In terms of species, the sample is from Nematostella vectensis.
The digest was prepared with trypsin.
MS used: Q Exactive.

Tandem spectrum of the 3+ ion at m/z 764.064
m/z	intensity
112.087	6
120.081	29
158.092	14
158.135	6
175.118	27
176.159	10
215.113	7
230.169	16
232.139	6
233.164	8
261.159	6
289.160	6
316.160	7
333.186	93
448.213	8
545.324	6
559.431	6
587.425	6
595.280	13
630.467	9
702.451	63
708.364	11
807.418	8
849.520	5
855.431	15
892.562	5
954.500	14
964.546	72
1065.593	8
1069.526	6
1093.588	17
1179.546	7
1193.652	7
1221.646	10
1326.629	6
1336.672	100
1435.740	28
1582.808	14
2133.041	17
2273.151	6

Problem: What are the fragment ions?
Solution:
  175.12 y_1
  232.14 y_2
  333.19 y_3
  448.21 y_4
  595.28 y_5
  708.36 y_6
  855.43 y_7
  954.50 y_8
  1069.53 y_9
  1326.63 y_11
  587.43 b_1
  702.45 b_2
  849.52 b_3
  964.55 b_4
  1093.59 b_5
  1221.65 b_6
  1336.67 b_7
  1435.74 b_8
  1582.81 b_9
  158.09 y_1-NH3
  215.11 y_2-NH3
  316.16 y_3-NH3
  559.43 a_1
  1065.59 a_5
  1193.65 a_6
  233.16 internal-FL-CO
  261.16 internal-FL
  112.09 imm. R-NH3
  120.08 imm. F
  230.17 cleaved tag

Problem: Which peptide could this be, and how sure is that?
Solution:
1) (tmt)-K(tmt)DFDEQDVFLFDTGR, probability 99%

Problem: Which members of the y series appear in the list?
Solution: y1, y2, y3, y4, y5, y6, y7, y8, y9 and y11.